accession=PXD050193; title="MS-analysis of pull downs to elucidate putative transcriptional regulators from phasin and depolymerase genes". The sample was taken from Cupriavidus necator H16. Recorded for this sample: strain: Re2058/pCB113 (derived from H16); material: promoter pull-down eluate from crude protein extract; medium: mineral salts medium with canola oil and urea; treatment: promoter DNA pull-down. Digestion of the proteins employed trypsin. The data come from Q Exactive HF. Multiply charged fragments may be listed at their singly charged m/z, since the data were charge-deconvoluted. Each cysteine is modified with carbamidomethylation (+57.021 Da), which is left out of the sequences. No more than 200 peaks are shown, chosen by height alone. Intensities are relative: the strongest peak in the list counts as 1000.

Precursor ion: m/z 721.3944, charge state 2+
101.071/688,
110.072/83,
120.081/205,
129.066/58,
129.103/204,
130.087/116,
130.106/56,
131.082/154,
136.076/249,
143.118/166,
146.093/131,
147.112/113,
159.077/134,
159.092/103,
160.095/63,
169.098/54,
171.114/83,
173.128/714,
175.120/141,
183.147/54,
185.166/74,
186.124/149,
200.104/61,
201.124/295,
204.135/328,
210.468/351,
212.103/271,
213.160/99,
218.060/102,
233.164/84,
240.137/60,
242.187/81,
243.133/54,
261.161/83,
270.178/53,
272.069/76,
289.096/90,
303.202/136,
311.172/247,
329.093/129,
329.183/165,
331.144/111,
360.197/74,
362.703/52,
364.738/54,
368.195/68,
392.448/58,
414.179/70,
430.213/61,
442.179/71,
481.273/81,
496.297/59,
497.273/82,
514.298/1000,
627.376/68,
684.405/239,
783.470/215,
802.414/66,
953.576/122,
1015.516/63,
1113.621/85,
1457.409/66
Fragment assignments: y5+ 514.298 | a2+ 173.128 | immonium Q 101.071 | y2+ 204.135 | b2+ 201.124 | internal-PN 212.103 | b3-H2O+ 311.172 | y7+ 684.405 | y8+ 783.470 | y1-H2O+ 129.103 | internal-GI-CO 143.118 | b3+ 329.183 | y2-H2O+ 186.124 | y3+ 303.202 | y10+ 953.576 | y1-NH3+ 130.087 | y1+ 147.112 | internal-CGI 331.144 | internal-CG 218.060 | internal-IV 213.160 | internal-QC 289.096 | y11+ 1113.621 | internal-GI 171.114 | y5-NH3+ 497.273 | internal-IV-CO 185.166 | internal-PNVG 368.195 | y6+ 627.376 | internal-CGIV 430.213 | y1-H2O+ isotope 130.106
Peptide candidates:
1. SLQCGIVGLPNVGK [0.99]
Mods: only the fixed ones | Chemical formula: C62H108N18O19S | Monoisotopic mass: 1440.7759 Da | Error: -1.1 ppm | Cleavages seen: 10 of 13 | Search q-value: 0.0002 | From protein: Ribosome-binding ATPase YchF (ychF, Q0K6G9) | Protein positions: 2-15